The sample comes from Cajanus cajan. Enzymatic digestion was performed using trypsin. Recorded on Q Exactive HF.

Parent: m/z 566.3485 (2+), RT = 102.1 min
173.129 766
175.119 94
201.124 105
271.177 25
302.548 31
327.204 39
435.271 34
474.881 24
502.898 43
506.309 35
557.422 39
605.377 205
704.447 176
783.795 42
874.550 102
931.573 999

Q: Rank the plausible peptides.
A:
1. TVGGLVVAFLR [almost certain]

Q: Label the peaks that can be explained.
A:
mz,ion
175.119,y1
435.271,y3
506.309,y4
605.377,y5
704.447,y6
874.550,y8
931.573,y9
201.124,b2
271.177,y2-NH3
173.129,a2
327.204,int(VGGL)